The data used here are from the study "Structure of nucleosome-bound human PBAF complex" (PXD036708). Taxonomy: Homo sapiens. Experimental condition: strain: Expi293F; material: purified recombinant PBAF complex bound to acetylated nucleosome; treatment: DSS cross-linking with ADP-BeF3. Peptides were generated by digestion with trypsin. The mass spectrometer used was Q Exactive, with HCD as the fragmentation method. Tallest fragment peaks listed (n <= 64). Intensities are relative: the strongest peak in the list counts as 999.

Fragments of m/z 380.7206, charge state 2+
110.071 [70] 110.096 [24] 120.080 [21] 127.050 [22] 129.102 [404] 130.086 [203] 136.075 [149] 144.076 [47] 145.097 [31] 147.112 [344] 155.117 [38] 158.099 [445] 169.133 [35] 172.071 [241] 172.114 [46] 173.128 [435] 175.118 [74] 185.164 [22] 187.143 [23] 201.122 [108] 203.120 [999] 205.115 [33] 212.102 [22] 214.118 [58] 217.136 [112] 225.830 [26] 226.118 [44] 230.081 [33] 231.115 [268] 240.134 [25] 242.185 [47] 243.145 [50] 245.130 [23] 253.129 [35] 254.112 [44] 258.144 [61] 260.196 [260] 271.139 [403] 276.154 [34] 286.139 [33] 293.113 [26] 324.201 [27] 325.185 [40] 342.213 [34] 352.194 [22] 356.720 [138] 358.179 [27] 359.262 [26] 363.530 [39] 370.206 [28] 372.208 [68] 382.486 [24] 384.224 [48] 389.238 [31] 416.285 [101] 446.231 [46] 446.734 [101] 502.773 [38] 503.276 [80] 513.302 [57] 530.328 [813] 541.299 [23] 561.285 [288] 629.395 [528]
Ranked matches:
1) MVNGVLK	99%
Elemental formula: C33H61N9O9S; Monoisotopic mass: 759.4313 Da; Explained intensity: 61%; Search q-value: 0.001; Organism: Homo sapiens; Precursor neutral mass: 759.427 Da
Labelled peaks:
  129.102 y1-H2O
  130.086 y1-NH3
  144.076 NG-CO internal
  147.112 y1
  172.071 NG internal
  203.120 a2
  214.118 VN internal
  231.115 b2
  242.185 y2-H2O
  260.196 y2
  271.139 VNG internal
  359.262 y3
  370.206 VNGV internal
  372.208 precursor-NH3²⁺
  384.224 NGVL internal
  416.285 y4
  513.302 y5-NH3
  530.328 y5
  629.395 y6